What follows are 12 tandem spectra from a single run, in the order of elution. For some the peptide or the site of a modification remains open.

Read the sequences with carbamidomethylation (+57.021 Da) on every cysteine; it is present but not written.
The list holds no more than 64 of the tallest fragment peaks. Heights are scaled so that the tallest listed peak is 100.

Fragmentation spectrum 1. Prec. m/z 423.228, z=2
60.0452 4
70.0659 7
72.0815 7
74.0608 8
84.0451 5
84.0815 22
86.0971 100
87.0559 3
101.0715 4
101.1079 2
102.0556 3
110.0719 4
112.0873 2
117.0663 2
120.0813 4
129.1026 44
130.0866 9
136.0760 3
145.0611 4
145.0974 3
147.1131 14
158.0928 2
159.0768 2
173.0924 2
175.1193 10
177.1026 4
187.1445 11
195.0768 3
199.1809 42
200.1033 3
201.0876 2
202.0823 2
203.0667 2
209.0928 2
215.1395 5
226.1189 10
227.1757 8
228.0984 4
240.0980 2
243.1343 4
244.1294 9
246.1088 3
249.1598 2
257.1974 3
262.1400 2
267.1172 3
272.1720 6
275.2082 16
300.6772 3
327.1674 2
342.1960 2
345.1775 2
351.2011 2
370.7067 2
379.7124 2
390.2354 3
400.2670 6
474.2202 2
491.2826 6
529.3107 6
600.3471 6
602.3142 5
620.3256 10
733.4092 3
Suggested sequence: SGTAEKPR
Conf.: very likely, 90%
PTMs: none; Share of listed intensity explained: 24%; Bonds covered: 7 of 7; Peptide ends: one end was not made by the enzyme; Order not shown by the fragments: none
Peaks accounted for: 175.1193: y1 +R, 272.1720: y2 +P, 400.2670: y3 +K, 529.3107: y4 +E, 600.3471: y5 +A, 300.6772: y5++, 351.2011: y6++ +T, 379.7124: y7++ +G, 145.0611: b2 +SG, 246.1088: b3 +T, 158.0928: y1-NH3, 342.1960: y6-H2O++, 370.7067: y7-H2O++, 228.0984: b3-H2O, 327.1674: b7-H2O++, 60.0452: a1, 117.0663: a2, 70.0659: Imm-P, 74.0608: Imm-T, 84.0451: Imm-E-H2O, 84.0815: Imm-K-NH3, 101.1079: Imm-K, 102.0556: Imm-E, 112.0873: Imm-R-NH3

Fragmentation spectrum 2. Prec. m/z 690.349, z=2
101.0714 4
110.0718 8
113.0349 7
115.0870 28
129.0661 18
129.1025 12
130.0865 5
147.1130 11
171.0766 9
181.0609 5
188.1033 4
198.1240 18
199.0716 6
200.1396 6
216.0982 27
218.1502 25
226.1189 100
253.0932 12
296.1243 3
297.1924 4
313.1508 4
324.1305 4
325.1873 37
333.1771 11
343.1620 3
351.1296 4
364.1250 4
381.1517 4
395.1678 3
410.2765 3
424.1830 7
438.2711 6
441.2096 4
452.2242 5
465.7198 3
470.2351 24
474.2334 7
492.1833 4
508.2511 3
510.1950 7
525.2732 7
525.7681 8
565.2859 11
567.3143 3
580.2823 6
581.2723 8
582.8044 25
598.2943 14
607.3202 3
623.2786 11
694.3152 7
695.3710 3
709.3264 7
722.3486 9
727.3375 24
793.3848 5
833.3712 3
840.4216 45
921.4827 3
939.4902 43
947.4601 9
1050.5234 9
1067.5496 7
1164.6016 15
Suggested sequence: TNPQVIEQHDAK
Conf.: near certain, 99%
PTMs: none; Share of listed intensity explained: 79%; Bonds covered: 10 of 11; Peptide ends: one end was not made by the enzyme; Order not shown by the fragments: T1-N2
Peaks accounted for: 147.1130: y1 +K, 218.1502: y2 +A, 333.1771: y3 +D, 470.2351: y4 +H, 598.2943: y5 +Q, 727.3375: y6 +E, 840.4216: y7 +I, 939.4902: y8 +V, 1067.5496: y9 +Q, 1164.6016: y10 +P, 582.8044: y10++, 216.0982: b2 +TN, 313.1508: b3 +P, 441.2096: b4 +Q, 129.1025: y1-H2O, 130.0865: y1-NH3, 200.1396: y2-H2O, 452.2242: y4-H2O, 580.2823: y5-H2O, 581.2723: y5-NH3, 709.3264: y6-H2O, 921.4827: y8-H2O, 1050.5234: y9-NH3, 525.2732: y9-H2O++, 525.7681: y9-NH3++, 199.0716: b2-NH3, 296.1243: b3-NH3, 424.1830: b4-NH3, 188.1033: a2, 198.1240: internal PQ-CO, 226.1189: internal PQ, 253.0932: internal HD, 324.1305: internal HDA, 325.1873: internal PQV, 381.1517: internal QHD, 395.1678: internal EQH, 438.2711: internal PQVI, 508.2511: internal IEQH, 510.1950: internal EQHD, 567.3143: internal PQVIE, 695.3710: internal PQVIEQ, 101.0714: Imm-Q, 110.0718: Imm-H

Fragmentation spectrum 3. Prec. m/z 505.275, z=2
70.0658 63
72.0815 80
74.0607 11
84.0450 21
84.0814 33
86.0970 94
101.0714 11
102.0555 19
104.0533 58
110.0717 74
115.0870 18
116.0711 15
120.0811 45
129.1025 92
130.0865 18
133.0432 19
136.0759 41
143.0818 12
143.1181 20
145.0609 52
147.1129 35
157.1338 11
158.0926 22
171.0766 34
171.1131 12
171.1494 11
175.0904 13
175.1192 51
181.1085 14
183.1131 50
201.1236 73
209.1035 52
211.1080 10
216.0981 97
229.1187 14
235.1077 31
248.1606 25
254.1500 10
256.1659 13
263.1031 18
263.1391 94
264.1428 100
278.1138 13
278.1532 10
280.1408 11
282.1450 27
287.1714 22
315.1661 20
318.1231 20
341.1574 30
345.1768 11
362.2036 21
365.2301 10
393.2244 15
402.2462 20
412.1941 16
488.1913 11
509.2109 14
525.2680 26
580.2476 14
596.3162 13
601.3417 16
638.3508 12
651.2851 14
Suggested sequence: SGAVVAIAHAN
Conf.: very likely, 90%
PTMs: none; Share of listed intensity explained: 27%; Bonds covered: 6 of 10; Peptide ends: one end was not made by the enzyme; Order not shown by the fragments: S1-G2, A6-I7, H9-N11
Peaks accounted for: 341.1574: y3 +HAN, 412.1941: y4 +A, 596.3162: y6 +AI, 145.0609: b2 +SG, 216.0981: b3 +A, 315.1661: b4 +V, 287.1714: a4, 256.1659: internal AIA, 280.1408: internal AHA, 393.2244: internal AIAH, 72.0815: Imm-V, 86.0970: Imm-L/I, 110.0717: Imm-H

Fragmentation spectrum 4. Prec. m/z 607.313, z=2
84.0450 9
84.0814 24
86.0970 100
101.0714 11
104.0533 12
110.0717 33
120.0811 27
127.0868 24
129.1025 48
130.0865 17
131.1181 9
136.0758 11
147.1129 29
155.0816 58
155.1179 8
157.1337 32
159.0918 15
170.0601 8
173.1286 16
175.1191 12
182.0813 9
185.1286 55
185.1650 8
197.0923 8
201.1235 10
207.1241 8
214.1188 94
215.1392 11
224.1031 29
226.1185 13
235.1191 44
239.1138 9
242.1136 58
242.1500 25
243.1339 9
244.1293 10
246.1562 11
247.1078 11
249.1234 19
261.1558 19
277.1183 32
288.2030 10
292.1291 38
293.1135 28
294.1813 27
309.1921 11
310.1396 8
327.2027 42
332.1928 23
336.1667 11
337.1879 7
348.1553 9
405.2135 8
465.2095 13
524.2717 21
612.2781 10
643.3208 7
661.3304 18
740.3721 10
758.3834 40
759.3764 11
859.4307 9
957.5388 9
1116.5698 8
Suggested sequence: PGSITPHTEFK
Conf.: near certain, 99%
PTMs: none; Share of listed intensity explained: 65%; Bonds covered: 9 of 10; Peptide ends: one end was not made by the enzyme; Order not shown by the fragments: T8-E9
Peaks accounted for: 147.1129: y1 +K, 294.1813: y2 +F, 524.2717: y4 +TE, 661.3304: y5 +H, 758.3834: y6 +P, 859.4307: y7 +T, 1116.5698: y10 +GSI, 155.0816: b2 +PG, 242.1136: b3 +S, 129.1025: y1-H2O, 130.0865: y1-NH3, 405.2135: y3-H2O, 643.3208: y5-H2O, 740.3721: y6-H2O, 224.1031: b3-H2O, 337.1879: b4-H2O, 127.0868: a2, 214.1188: a3, 173.1286: internal SI-CO, 201.1235: internal SI, 207.1241: internal PH-CO, 215.1392: internal IT, 235.1191: internal PH, 239.1138: internal HT, 249.1234: internal EF-CO, 277.1183: internal EF, 336.1667: internal TPH, 465.2095: internal PHTE, 612.2781: internal PHTEF, 84.0450: Imm-E-H2O, 84.0814: Imm-K-NH3, 86.0970: Imm-L/I, 110.0717: Imm-H, 120.0811: Imm-F

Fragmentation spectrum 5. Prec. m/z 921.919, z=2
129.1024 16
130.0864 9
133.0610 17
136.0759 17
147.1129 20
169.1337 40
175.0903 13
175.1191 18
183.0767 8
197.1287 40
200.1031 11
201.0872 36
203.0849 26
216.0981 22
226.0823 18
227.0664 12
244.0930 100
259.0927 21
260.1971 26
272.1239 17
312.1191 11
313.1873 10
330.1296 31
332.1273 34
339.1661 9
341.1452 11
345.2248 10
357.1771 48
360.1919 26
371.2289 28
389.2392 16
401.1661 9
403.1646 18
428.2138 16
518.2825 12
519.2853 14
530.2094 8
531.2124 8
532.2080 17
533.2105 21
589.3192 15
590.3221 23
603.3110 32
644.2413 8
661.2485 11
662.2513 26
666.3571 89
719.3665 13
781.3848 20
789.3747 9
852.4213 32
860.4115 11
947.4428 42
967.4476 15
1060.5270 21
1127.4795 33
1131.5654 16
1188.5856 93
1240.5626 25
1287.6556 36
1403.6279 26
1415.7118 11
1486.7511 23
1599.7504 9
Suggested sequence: DQPVYLCDAN(deam)GIASYR
Conf.: near certain, 99%
PTMs: deamidation on N10; Share of listed intensity explained: 35%; Bonds covered: 10 of 15; Order not shown by the fragments: D1-Q2, G11-Y15
Peaks accounted for: 175.1191: y1 +R, 666.3571: y6, 781.3848: y7 +N(deam), 852.4213: y8 +A, 967.4476: y9 +D, 1127.4795: y10 +C, 1240.5626: y11 +L, 1403.6279: y12 +Y, 1599.7504: y14 +PV, 244.0930: b2 +DQ, 341.1452: b3 +P, 226.0823: b2-H2O, 227.0664: b2-NH3, 216.0981: a2, 357.1771: internal AN(deam)GI, 360.1919: internal PVY, 136.0759: Imm-Y

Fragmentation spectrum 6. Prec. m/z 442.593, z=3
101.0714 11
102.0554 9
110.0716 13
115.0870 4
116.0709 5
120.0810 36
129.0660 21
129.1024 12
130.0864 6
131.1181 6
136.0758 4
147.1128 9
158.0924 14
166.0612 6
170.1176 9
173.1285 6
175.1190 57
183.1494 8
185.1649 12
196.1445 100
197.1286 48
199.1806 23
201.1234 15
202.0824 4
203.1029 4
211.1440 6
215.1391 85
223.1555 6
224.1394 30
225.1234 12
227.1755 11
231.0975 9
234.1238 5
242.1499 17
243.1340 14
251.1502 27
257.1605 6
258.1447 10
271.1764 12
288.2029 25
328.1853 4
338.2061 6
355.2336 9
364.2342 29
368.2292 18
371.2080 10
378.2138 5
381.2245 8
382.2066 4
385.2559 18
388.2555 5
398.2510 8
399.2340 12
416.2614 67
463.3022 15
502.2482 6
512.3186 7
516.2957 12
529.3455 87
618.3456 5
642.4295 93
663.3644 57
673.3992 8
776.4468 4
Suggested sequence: LHIVPFTELQK isolated at M+1
Conf.: very likely, 90%
PTMs: none; Share of listed intensity explained: 16%; Bonds covered: 6 of 10; Order not shown by the fragments: L1-H2, P5-F6, T7-E8, L9-Q10
Peaks accounted for: 147.1128: y1 +K, 388.2555: y3 +LQ, 618.3456: y5 +TE, 251.1502: b2 +LH, 364.2342: b3 +I, 463.3022: b4 +V, 129.1024: y1-H2O, 130.0864: y1-NH3, 257.1605: y2-H2O, 258.1447: y2-NH3, 223.1555: a2, 101.0714: Imm-Q, 102.0554: Imm-E, 110.0716: Imm-H, 120.0810: Imm-F

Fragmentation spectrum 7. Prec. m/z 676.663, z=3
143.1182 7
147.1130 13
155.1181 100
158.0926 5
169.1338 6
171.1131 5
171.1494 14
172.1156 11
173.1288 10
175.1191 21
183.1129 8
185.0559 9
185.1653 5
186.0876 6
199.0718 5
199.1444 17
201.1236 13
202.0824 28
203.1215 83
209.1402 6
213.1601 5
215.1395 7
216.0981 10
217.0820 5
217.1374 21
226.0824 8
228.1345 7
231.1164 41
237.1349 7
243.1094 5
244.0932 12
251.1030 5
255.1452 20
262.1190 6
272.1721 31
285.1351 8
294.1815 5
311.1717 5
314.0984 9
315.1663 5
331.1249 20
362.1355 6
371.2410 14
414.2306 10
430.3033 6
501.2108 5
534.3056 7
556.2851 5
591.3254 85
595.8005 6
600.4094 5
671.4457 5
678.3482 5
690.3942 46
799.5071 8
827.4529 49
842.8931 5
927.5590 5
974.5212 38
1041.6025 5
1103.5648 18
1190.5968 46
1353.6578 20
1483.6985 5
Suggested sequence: VMISNEYSEFHVGYVPR isolated at M+1
Conf.: very likely, 95%
PTMs: none; Share of listed intensity explained: 68%; Bonds covered: 12 of 16; Order not shown by the fragments: V1-M2, I3-E6
Peaks accounted for: 175.1191: y1 +R, 272.1721: y2 +P, 371.2410: y3 +V, 534.3056: y4 +Y, 591.3254: y5 +G, 690.3942: y6 +V, 827.4529: y7 +H, 414.2306: y7++, 974.5212: y8 +F, 1103.5648: y9 +E, 1190.5968: y10 +S, 595.8005: y10++, 1353.6578: y11 +Y, 231.1164: b2 +VM, 158.0926: y1-NH3, 255.1452: y2-NH3, 203.1215: a2, 173.1288: internal IS-CO, 183.1129: internal IS-H2O, 199.0718: internal SE-H2O, 201.1236: internal IS, 202.0824: internal SN, 209.1402: internal HV-CO, 216.0981: internal NE-CO, 217.0820: internal SE, 226.0824: internal NE-H2O, 237.1349: internal HV, 244.0932: internal NE, 251.1030: internal YS, 285.1351: internal FH, 315.1663: internal ISN, 331.1249: internal SNE, 501.2108: internal SEFH

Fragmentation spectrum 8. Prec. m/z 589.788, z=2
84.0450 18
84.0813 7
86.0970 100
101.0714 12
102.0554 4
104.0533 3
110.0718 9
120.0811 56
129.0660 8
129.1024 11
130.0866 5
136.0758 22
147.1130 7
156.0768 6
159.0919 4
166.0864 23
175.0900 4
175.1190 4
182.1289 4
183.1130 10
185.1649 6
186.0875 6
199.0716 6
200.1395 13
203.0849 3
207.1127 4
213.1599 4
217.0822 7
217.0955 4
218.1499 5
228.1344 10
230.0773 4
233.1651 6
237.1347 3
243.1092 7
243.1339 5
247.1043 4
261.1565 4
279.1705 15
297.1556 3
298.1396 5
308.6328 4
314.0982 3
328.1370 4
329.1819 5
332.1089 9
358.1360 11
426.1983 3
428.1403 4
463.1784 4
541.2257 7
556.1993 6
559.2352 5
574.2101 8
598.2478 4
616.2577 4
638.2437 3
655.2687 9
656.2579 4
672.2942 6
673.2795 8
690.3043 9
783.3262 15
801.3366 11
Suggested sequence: QVSEDGGQVLF
Conf.: near certain, 99%
PTMs: none; Share of listed intensity explained: 67%; Bonds covered: 7 of 10; Peptide ends: one end was not made by the enzyme; Order not shown by the fragments: Q1-V2, S3-D5
Peaks accounted for: 166.0864: y1 +F, 279.1705: y2 +L, 228.1344: b2 +QV, 559.2352: b5 +SED, 616.2577: b6 +G, 673.2795: b7 +G, 801.3366: b8 +Q, 297.1556: b3-H2O, 298.1396: b3-NH3, 426.1983: b4-H2O, 541.2257: b5-H2O, 598.2478: b6-H2O, 655.2687: b7-H2O, 656.2579: b7-NH3, 783.3262: b8-H2O, 101.0714: a1, 200.1395: a2, 185.1649: internal VL-CO, 186.0875: internal GQ, 199.0716: internal SE-H2O, 213.1599: internal VL, 217.0822: internal SE, 230.0773: internal DGG, 243.1092: internal GGQ, 314.0982: internal SED-H2O, 332.1089: internal SED, 358.1360: internal DGGQ, 84.0450: Imm-E-H2O, 86.0970: Imm-L/I, 102.0554: Imm-E, 120.0811: Imm-F

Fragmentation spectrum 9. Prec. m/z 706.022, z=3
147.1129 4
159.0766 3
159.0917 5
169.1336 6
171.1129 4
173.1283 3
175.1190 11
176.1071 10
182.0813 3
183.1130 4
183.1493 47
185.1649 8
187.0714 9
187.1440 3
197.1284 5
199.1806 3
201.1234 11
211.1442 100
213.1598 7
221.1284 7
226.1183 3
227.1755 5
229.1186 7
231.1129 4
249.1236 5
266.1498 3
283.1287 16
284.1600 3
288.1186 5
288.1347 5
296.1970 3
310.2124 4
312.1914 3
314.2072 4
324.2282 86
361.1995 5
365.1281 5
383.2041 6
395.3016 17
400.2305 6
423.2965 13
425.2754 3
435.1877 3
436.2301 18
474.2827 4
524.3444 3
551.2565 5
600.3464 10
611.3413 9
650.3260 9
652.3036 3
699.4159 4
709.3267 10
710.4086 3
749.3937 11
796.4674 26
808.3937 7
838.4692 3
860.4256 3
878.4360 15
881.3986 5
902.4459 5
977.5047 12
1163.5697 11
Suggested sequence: AQQNGEFDSEIVPVSIPQR isolated at M+2
Conf.: toss-up, 45%
Other contenders: AQQN(deam)GEFDSEIVPVSIPQR isolated at M+1 (long shot, 20%)
The extra dalton could be deamidation or an isotope peak.
Peaks accounted for (best match): 175.1190: y1 +R, 400.2305: y3 +PQ, 600.3464: y5 +SI, 699.4159: y6 +V, 796.4674: y7 +P, 383.2041: y3-NH3

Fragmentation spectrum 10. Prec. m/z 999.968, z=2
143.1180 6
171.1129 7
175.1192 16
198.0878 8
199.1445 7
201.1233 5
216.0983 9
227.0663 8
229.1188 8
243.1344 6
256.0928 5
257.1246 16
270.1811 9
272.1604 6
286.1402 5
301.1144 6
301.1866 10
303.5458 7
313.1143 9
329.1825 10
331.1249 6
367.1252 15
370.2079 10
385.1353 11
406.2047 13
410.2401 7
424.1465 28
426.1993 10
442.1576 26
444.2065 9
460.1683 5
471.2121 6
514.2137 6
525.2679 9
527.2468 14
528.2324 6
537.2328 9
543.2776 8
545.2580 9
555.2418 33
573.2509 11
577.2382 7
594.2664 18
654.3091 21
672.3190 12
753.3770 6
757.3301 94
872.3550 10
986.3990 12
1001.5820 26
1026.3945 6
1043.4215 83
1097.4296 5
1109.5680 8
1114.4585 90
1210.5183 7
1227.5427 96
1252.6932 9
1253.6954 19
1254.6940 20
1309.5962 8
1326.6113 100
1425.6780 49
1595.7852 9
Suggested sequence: EDGTGLVVLAGNDYGMGSSR isolated at M+1
Conf.: near certain, 99%
PTMs: none; Share of listed intensity explained: 74%; Bonds covered: 13 of 19; Order not shown by the fragments: E1-T4, G15-M16, G17-S19
Peaks accounted for: 175.1192: y1 +R, 406.2047: y4 +GSS, 594.2664: y6 +GM, 757.3301: y7 +Y, 872.3550: y8 +D, 986.3990: y9 +N, 1043.4215: y10 +G, 1114.4585: y11 +A, 1227.5427: y12 +L, 1326.6113: y13 +V, 1425.6780: y14 +V, 1595.7852: y16 +GL, 460.1683: b5, 573.2509: b6 +L, 672.3190: b7 +V, 577.2382: y6-NH3, 1026.3945: y10-NH3, 1097.4296: y11-NH3, 1210.5183: y12-NH3, 1309.5962: y13-NH3, 227.0663: b2-H2O, 385.1353: b4-H2O, 442.1576: b5-H2O, 555.2418: b6-H2O, 654.3091: b7-H2O, 753.3770: b8-H2O, 545.2580: a6, 143.1180: internal GL-CO, 171.1129: internal GL, 198.0878: internal GTG-H2O, 199.1445: internal VV, 216.0983: internal GTG, 270.1811: internal GLV, 272.1604: internal TGL, 329.1825: internal GTGL, 331.1249: internal DGTG

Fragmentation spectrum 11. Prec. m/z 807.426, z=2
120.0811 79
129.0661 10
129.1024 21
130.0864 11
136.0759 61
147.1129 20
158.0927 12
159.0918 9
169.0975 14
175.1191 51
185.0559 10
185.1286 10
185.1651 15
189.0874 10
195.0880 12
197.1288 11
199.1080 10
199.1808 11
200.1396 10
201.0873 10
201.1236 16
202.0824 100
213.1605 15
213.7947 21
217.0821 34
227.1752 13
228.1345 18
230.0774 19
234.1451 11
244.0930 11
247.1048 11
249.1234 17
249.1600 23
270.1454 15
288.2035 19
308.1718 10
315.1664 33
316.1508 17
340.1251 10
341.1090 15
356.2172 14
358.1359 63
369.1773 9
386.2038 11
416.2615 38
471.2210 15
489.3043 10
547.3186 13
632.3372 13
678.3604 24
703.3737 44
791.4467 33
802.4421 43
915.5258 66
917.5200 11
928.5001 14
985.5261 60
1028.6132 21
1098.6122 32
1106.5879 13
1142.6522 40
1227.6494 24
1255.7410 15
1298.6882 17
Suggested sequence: SNLAELGHIMTLASR isolated at M+1
Conf.: near certain, 99%
PTMs: none; Share of listed intensity explained: 31%; Bonds covered: 10 of 14; Order not shown by the fragments: S1-N2, T11-S14
Peaks accounted for: 175.1191: y1 +R, 547.3186: y5, 678.3604: y6 +M, 791.4467: y7 +I, 928.5001: y8 +H, 985.5261: y9 +G, 1098.6122: y10 +L, 1227.6494: y11 +E, 1298.6882: y12 +A, 202.0824: b2 +SN, 315.1664: b3 +L, 386.2038: b4 +A, 158.0927: y1-NH3, 185.0559: b2-NH3, 369.1773: b4-NH3, 308.1718: internal LGH

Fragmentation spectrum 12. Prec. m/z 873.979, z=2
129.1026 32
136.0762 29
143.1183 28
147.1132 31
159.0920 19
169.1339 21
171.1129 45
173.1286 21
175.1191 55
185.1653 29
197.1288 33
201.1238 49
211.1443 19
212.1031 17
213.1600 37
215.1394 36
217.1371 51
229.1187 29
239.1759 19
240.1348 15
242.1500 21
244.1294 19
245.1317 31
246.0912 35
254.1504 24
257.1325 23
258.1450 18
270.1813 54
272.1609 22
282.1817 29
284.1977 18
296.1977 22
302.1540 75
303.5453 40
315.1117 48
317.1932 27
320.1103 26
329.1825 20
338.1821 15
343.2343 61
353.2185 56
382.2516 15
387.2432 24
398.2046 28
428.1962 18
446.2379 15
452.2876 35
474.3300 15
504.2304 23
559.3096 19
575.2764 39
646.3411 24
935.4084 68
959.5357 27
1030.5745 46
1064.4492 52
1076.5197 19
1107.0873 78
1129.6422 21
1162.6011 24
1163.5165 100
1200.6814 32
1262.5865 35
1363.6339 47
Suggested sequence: IGMMLAVASLLSSEPVK isolated at M+1
Conf.: near certain, 99%
PTMs: none; Share of listed intensity explained: 21%; Bonds covered: 10 of 16; Order not shown by the fragments: I1-G2, M4-L5, S9-L11, S13-E14, P15-V16
Peaks accounted for: 147.1132: y1 +K, 343.2343: y3 +PV, 559.3096: y5 +SE, 646.3411: y6 +S, 959.5357: y9 +SLL, 1030.5745: y10 +A, 1129.6422: y11 +V, 1200.6814: y12 +A, 171.1129: b2 +IG, 302.1540: b3 +M, 129.1026: y1-H2O, 143.1183: a2

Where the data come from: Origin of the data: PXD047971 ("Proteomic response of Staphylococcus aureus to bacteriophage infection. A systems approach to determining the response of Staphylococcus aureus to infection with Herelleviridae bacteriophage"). Sample: Staphylococcus aureus. Cells were lysed with lysostaphin and deoxycholate, reduced with TCEP, alkylated with chloroacetamide, precipitated with chloroform-methanol, digested with trypsin and desalted on C18. Analysis was by nanoLC reversed-phase C18 on a Q Exactive HF-X with nano-ESI. Sample conditions: strain: SA191REV (sequence type 239); material: cells; medium: LB. Enzyme: trypsin.